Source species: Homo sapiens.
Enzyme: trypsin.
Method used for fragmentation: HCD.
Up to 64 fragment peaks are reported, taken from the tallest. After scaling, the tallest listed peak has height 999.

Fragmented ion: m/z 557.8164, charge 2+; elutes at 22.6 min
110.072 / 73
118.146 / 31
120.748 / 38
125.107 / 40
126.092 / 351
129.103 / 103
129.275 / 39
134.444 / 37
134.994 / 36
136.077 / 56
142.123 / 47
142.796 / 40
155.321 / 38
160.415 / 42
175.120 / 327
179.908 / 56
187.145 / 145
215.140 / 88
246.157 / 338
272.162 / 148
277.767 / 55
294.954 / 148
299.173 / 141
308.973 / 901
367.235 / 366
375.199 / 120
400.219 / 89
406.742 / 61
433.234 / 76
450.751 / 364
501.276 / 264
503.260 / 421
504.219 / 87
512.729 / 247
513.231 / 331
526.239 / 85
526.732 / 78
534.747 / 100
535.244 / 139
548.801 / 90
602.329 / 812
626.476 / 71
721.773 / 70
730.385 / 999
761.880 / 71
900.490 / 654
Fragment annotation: 175.120: y1+; 246.157: y2+; 375.199: y3+; 503.260: y4+; 602.329: y5+; 730.385: y6+; 900.490: y7+; 450.751: y7++; 501.276: y8++; 215.140: b2+; 367.235: b3-H2O+; 187.145: a2+; 272.162: int TK(+42.01); 299.173: int K(+42.01)Q; 400.219: int TK(+42.01)Q; 126.092: immonium K(ac)-NH3
Peptide candidates: {"LTK(+42.01)QVQEAR": "near certain"}
Chemical formula: C47H83N15O16; Calculated mass: 1113.6142 Da; Precursor error: +3.6 ppm; Backbone bonds with an ion: 8 of 8; Protein match: Intraflagellar transport protein 70A (IFT70A, Q86WT1); Organism: Homo sapiens; Neutral mass: 1113.618 Da; Order not fixed by the main ion series: none